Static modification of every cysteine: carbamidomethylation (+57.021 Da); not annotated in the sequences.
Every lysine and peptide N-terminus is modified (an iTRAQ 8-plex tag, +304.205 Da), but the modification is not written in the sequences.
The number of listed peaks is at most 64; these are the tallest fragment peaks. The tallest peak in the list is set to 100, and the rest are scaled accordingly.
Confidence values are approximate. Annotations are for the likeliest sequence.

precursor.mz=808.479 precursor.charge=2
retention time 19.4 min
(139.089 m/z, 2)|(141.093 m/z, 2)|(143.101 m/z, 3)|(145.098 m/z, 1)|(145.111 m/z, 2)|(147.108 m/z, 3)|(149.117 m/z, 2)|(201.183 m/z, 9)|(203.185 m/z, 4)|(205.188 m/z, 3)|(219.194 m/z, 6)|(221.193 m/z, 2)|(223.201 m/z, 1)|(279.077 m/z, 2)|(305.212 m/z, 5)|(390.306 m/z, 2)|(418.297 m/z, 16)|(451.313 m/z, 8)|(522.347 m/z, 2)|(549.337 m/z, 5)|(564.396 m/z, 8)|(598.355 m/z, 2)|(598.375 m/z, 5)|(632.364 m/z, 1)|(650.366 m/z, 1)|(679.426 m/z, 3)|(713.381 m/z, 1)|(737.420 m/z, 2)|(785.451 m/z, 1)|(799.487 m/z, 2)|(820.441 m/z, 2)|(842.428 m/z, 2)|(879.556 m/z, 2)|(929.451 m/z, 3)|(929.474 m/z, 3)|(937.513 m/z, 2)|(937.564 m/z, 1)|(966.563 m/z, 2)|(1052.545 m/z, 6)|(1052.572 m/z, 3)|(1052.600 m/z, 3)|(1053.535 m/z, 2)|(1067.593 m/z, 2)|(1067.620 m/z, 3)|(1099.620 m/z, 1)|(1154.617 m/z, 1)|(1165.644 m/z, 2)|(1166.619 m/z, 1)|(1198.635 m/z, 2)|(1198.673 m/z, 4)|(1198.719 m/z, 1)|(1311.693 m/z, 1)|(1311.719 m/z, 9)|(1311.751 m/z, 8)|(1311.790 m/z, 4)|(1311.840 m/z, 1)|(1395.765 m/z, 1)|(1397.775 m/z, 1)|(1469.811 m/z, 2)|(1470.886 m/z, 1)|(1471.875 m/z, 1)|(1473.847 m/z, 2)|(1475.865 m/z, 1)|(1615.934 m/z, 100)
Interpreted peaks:
451.313: y1 +K
564.396: y2 +I
679.426: y3 +D
879.556: y5 +TV
966.563: y6 +S
1067.620: y7 +T
1198.673: y8 +M
418.297: b1 +I
549.337: b2 +M
737.420: b4 +TS
1052.572: b7 +TVD
1165.644: b8 +I
632.364: b3-H2O
820.441: b5-H2O
390.306: a1
799.487: precursor-H2O(2+)
305.212: cleaved tag
Best match: IMTSTVDIK
Estimated confidence: very strong
Mods: only the fixed ones
Theoretical neutral mass: 1614.9476 Da
Precursor neutral mass: 1614.943 Da
Residues the ladder does not order: T5-V6

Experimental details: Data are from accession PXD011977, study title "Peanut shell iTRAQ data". The sample under study is from Arachis hypogaea. Sample details: run type: fraction series; material: shell; extract: high-pH reversed-phase peptide fraction; itraq channels: mixed treatment conditions. Protein digestion was performed with trypsin. Measured on TripleTOF 5600.